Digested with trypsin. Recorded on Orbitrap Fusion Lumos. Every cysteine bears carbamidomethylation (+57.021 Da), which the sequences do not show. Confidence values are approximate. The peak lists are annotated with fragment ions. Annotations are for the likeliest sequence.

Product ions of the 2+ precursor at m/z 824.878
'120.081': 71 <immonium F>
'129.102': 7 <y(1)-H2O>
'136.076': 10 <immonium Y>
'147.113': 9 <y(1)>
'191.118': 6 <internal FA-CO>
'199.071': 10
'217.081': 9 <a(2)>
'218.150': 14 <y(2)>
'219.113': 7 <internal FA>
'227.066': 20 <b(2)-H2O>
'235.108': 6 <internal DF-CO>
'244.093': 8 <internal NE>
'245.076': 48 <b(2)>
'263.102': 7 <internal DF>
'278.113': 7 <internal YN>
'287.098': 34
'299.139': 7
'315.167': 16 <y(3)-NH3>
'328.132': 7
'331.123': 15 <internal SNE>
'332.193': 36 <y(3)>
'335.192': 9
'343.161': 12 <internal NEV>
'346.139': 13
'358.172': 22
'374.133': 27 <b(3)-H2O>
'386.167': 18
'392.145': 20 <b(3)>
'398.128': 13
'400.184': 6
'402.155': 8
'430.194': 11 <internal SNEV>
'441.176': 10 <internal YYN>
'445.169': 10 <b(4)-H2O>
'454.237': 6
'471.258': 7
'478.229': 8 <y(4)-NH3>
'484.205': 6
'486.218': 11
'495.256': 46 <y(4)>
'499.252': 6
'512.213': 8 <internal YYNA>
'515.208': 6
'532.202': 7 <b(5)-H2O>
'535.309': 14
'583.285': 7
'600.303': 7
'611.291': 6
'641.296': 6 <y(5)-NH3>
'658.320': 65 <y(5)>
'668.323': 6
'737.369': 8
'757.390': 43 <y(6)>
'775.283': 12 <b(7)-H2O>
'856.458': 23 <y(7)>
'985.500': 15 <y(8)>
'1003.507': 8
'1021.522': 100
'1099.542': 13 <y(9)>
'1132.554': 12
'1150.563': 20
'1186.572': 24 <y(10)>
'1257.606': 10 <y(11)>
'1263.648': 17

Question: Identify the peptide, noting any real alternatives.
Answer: EDFASNEVVYYNAK
Confidence: almost certain